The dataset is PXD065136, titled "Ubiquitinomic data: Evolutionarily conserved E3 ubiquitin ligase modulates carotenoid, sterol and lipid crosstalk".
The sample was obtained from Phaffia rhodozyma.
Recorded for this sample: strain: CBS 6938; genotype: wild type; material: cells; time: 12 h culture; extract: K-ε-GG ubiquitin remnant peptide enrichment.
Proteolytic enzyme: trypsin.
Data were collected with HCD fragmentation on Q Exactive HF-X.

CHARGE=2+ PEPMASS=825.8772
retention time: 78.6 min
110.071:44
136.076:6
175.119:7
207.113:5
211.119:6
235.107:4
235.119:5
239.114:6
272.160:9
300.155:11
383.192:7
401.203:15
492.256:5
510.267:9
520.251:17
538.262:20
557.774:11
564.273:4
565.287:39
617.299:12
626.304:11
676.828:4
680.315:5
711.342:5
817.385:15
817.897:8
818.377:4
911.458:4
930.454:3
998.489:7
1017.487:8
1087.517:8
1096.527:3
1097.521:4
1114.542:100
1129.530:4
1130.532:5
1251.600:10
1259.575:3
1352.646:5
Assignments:
175.119	y1 +R
564.273	y5
711.342	y6 +F
911.458	y8 +SL
998.489	y9 +S
1129.530	y10 +M
235.107	b2 +YA
207.113	a2
136.076	immonium Y
1130.532	y10 13C
Interpretation: YASAEMSSLFSNSTR (confidence 90%)
Chemical formula: C69H107N19O26S
Calculated monoisotopic mass: 1649.7355 Da
Mass error: +2.6 ppm
Intensity explained: 11%
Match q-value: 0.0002
Protein's organism: Phaffia rhodozyma
Order not fixed by the main ion series: Y1-A2, S3-E5, S8-L9, S11-T14